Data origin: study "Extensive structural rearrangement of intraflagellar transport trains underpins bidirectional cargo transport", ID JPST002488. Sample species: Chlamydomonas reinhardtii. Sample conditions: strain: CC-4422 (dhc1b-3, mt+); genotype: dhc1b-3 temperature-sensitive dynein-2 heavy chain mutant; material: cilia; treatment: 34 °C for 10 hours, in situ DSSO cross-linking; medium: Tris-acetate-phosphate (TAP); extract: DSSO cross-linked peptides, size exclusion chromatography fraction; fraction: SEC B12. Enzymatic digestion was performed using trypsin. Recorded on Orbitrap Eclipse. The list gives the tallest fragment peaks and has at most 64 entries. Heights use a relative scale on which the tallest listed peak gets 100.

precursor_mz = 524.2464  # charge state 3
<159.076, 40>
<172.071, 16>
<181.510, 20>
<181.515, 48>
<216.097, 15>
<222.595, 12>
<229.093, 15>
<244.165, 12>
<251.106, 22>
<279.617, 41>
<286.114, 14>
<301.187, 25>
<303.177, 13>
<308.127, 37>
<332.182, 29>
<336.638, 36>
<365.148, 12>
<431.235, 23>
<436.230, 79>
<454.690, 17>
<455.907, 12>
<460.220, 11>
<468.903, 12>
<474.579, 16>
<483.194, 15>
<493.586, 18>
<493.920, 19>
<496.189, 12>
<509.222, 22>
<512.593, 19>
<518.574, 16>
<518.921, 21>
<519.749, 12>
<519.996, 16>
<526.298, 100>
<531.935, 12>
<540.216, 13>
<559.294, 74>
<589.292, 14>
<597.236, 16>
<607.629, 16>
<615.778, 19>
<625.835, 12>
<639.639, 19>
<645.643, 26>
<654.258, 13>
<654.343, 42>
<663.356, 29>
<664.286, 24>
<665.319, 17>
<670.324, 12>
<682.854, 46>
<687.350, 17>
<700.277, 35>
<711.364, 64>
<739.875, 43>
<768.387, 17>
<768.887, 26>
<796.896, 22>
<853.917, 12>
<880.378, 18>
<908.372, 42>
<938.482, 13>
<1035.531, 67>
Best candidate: (pyro)-QTKDEDAHHPQGPK (prob. 0.90)
Chemical formula: C66H99N21O24
Theoretical neutral mass: 1569.7172 Da
Error: +0.1 ppm
Cleavages seen: 6 of 13
Protein's organism: Chlamydomonas reinhardtii
Stretches of unproven order: Q1-K3, D4-D6, A7-H8, P10-Q11, P13-K14
Peak assignments:
<159.076, 40> = ?
<172.071, 16> = ?
<181.510, 20> = ?
<181.515, 48> = ?
<216.097, 15> = ?
<222.595, 12> = ?
<229.093, 15> = ?
<244.165, 12> = y2
<251.106, 22> = ?
<279.617, 41> = ?
<286.114, 14> = ?
<301.187, 25> = y3
<303.177, 13> = ?
<308.127, 37> = ?
<332.182, 29> = y6^2+
<336.638, 36> = ?
<365.148, 12> = ?
<431.235, 23> = ?
<436.230, 79> = y8^2+
<454.690, 17> = b8^2+
<455.907, 12> = ?
<460.220, 11> = ?
<468.903, 12> = ?
<474.579, 16> = ?
<483.194, 15> = ?
<493.586, 18> = ?
<493.920, 19> = ?
<496.189, 12> = ?
<509.222, 22> = ?
<512.593, 19> = ?
<518.574, 16> = parent-NH3^3+
<518.921, 21> = ?
<519.749, 12> = ?
<519.996, 16> = ?
<526.298, 100> = y5
<531.935, 12> = ?
<540.216, 13> = ?
<559.294, 74> = ?
<589.292, 14> = ?
<597.236, 16> = ?
<607.629, 16> = ?
<615.778, 19> = y11^2+
<625.835, 12> = ?
<639.639, 19> = ?
<645.643, 26> = ?
<654.258, 13> = ?
<654.343, 42> = ?
<663.356, 29> = y6
<664.286, 24> = b12^2+
<665.319, 17> = ?
<670.324, 12> = ?
<682.854, 46> = ?
<687.350, 17> = ?
<700.277, 35> = b6
<711.364, 64> = ?
<739.875, 43> = ?
<768.387, 17> = ?
<768.887, 26> = ?
<796.896, 22> = ?
<853.917, 12> = ?
<880.378, 18> = a8
<908.372, 42> = b8
<938.482, 13> = ?
<1035.531, 67> = ?